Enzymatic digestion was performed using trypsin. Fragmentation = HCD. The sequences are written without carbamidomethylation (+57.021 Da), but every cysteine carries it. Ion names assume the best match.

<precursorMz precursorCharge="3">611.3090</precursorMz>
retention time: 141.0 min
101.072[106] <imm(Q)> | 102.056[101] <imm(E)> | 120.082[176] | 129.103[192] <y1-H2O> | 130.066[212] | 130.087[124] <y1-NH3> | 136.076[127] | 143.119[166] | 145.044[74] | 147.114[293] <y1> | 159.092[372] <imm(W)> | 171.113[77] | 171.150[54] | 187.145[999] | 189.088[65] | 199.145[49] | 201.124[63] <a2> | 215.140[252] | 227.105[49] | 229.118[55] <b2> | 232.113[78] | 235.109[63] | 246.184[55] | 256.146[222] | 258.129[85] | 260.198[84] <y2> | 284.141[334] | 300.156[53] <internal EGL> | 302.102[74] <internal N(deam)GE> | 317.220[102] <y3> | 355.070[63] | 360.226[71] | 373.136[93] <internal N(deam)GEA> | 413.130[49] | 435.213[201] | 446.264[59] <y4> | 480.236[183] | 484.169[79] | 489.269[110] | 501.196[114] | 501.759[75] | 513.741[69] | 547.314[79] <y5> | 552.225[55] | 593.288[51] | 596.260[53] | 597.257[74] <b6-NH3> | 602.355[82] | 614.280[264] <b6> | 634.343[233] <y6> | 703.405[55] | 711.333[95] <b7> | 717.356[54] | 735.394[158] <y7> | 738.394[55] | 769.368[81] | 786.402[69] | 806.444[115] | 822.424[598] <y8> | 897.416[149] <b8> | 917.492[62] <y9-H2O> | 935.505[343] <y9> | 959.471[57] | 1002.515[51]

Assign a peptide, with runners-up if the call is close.
1. IN(deam)GEAQPWLSTSTEGLK: secure

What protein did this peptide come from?
Interferon regulatory factor 2-binding protein 2 (IRF2BP2, Q7Z5L9), residues 372 to 388.

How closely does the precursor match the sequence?
From the calculated m/z, 611.3073, an error of +2.8 ppm follows.

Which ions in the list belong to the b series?
b2, b6, b7 and b8.

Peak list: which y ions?
y1, y2, y3, y4, y5, y6, y7, y8 and y9.